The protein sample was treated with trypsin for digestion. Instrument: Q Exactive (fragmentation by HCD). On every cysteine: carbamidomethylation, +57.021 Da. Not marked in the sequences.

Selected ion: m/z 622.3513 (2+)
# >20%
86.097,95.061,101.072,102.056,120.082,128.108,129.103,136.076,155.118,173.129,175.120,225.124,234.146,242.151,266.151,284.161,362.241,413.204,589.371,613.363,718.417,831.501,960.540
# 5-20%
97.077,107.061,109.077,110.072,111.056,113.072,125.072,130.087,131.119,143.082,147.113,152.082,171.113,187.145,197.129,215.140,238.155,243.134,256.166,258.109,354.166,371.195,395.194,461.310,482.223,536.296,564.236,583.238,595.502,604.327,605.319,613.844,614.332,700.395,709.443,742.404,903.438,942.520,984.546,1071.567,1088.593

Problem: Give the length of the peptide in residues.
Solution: 11 residues.

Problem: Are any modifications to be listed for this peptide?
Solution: Yes. Modification entry: acetylation on the N-terminus.

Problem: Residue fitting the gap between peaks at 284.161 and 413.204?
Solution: With a residue mass of 129.043, glutamate (E) matches the gap of 129.043.

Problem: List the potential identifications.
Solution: [Acetyl]-LQELEGAVKSK - high

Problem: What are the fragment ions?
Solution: 128.108 is a1, 86.097 is immonium L/I, 129.103 is y1-H2O, 960.540 is y9, 284.161 is b2, 413.204 is b3, 266.151 is b2-H2O, 831.501 is y8, 225.124 is int. EL-H2O, 589.371 is y6, 101.072 is immonium Q, 234.146 is y2, 718.417 is y7, 102.056 is immonium E, 362.241 is y3, 147.113 is y1, 258.109 is int. QE, 130.087 is y1-NH3, 371.195 is int. QEL, 171.113 is int. AV, 395.194 is b3-H2O, 256.166 is a2, 461.310 is y4, 243.134 is int. EL, 1071.567 is y10-NH3, 215.140 is int. EL-CO, 942.520 is y9-H2O, 700.395 is y7-H2O, 1088.593 is y10